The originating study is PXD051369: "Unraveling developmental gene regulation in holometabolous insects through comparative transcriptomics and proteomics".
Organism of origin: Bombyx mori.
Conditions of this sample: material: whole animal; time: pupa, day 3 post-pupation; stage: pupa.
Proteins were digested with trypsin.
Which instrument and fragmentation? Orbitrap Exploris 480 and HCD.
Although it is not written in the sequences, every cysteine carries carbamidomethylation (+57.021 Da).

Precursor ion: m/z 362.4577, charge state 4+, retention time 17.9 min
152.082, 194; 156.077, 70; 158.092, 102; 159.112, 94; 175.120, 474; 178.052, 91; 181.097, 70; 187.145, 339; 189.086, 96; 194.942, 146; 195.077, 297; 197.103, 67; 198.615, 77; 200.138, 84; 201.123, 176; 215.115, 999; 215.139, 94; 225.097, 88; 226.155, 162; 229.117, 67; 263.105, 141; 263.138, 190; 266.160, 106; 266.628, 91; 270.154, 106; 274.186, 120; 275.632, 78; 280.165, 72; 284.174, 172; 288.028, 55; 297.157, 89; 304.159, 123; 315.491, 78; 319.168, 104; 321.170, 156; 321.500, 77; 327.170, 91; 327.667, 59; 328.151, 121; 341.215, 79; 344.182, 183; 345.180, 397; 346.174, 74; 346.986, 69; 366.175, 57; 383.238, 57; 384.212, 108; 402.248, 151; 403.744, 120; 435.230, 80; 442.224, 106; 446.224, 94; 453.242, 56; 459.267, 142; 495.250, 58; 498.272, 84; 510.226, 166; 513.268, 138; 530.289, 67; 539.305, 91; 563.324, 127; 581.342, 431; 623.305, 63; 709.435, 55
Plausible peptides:
  KSEPAQPKPTVHK: 99%
Modified residues: none; Calculated mass: 1445.7991 Da; Precursor mass error: +1.8 ppm; Share of listed intensity explained: 27%; Bonds covered: 8 of 12; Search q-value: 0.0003; Neutral mass: 1445.802 Da; Order taken from the database: K1-E3, P9-T10, H12-K13
Labelled peaks:
152.082, 194 unassigned; 156.077, 70 unassigned; 158.092, 102 unassigned; 159.112, 94 unassigned; 175.120, 474 unassigned; 178.052, 91 unassigned; 181.097, 70 unassigned; 187.145, 339 unassigned; 189.086, 96 unassigned; 194.942, 146 unassigned; 195.077, 297 unassigned; 197.103, 67 unassigned; 198.615, 77 unassigned; 200.138, 84 unassigned; 201.123, 176 unassigned; 215.115, 999 unassigned; 215.139, 94 unassigned; 225.097, 88 unassigned; 226.155, 162 unassigned; 229.117, 67 unassigned; 263.105, 141 unassigned; 263.138, 190 unassigned; 266.160, 106 y2-H2O+; 266.628, 91 unassigned; 270.154, 106 unassigned; 274.186, 120 unassigned; 275.632, 78 unassigned; 280.165, 72 unassigned; 284.174, 172 y2+; 288.028, 55 unassigned; 297.157, 89 internal PAQ; 304.159, 123 unassigned; 315.491, 78 unassigned; 319.168, 104 unassigned; 321.170, 156 b6++; 321.500, 77 unassigned; 327.170, 91 b3-H2O+; 327.667, 59 unassigned; 328.151, 121 b3-NH3+; 341.215, 79 unassigned; 344.182, 183 unassigned; 345.180, 397 b3+; 346.174, 74 unassigned; 346.986, 69 unassigned; 366.175, 57 unassigned; 383.238, 57 y3+; 384.212, 108 unassigned; 402.248, 151 unassigned; 403.744, 120 y7++; 435.230, 80 unassigned; 442.224, 106 b4+; 446.224, 94 unassigned; 453.242, 56 unassigned; 459.267, 142 y8-NH3++; 495.250, 58 b5-H2O+; 498.272, 84 unassigned; 510.226, 166 unassigned; 513.268, 138 b5+; 530.289, 67 unassigned; 539.305, 91 unassigned; 563.324, 127 y5-H2O+; 581.342, 431 y5+; 623.305, 63 b6-H2O+; 709.435, 55 y6+